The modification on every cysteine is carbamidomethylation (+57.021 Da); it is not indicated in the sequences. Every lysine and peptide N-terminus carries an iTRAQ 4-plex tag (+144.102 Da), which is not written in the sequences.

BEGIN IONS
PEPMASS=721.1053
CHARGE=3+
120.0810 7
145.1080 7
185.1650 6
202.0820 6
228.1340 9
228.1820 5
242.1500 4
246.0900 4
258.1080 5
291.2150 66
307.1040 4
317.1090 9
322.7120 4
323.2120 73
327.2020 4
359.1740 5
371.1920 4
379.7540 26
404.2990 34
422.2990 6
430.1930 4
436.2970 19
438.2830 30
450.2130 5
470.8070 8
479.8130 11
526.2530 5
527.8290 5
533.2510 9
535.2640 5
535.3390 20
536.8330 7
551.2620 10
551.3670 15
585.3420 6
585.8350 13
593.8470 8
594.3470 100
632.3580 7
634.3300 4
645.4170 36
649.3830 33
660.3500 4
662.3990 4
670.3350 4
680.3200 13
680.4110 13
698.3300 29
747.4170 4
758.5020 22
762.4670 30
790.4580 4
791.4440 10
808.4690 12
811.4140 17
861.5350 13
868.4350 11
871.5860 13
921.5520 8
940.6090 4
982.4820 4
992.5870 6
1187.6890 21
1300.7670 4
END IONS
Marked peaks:
291.2150  y1 +K
404.2990  y2 +L
535.3390  y3 +M
649.3830  y4 +N
762.4670  y5 +I
861.5350  y6 +V
645.4170  b3 +KLD
323.2120  b3++
758.5020  b4 +I
379.7540  b4++
871.5860  b5 +L
436.2970  b5++
479.8130  b6++ +S
536.8330  b7++ +N
1187.6890  b8 +D
594.3470  b8++
1300.7670  b9 +L
632.3580  y4-NH3
940.6090  b6-H2O
470.8070  b6-H2O++
527.8290  b7-H2O++
585.3420  b8-H2O++
585.8350  b8-NH3++
202.0820  internal-SN
228.1340  internal-IN
246.0900  internal-NM
317.1090  internal-SND
327.2020  internal-VIN
359.1740  internal-INM
430.1930  internal-LSND
145.1080  cleaved tag
Peptide call: KLDILSNDLVINMLK
Estimated confidence: secure, 99%
Mods: only the fixed ones
Calculated mass: 2160.2917 Da
Explained intensity: 69%
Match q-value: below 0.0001
Observed mass: 2160.294 Da

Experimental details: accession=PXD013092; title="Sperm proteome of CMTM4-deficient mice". This sample is of Mus musculus origin. Recorded for this sample: material: sperm; itraq mix: Cmtm4 knockout and wild type. For digestion, trypsin was used. Analysis was carried out on Q Exactive.